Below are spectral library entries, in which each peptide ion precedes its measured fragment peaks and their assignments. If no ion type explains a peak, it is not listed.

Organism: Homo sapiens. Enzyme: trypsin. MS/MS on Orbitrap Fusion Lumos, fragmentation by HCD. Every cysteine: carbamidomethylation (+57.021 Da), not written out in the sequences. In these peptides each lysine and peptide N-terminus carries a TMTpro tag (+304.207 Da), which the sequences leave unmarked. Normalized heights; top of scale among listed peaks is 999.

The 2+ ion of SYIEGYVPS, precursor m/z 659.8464
136.08 377 imm. Y
185.09 15 y2-H2O
203.10 999 y2
302.17 34 y3
305.21 24 tag ion
392.25 83 b1
527.32 42 a2
537.30 26 b2-H2O
555.31 228 b2
640.40 55 a3
668.39 261 b3
769.44 20 a4
797.44 202 b4
826.46 13 a5
836.45 13 b5-H2O
854.46 739 b5
989.53 367 a6
999.51 13 b6-H2O
1017.52 488 b6
1088.59 46 a7
1116.59 87 b7
Probability correct: 0.99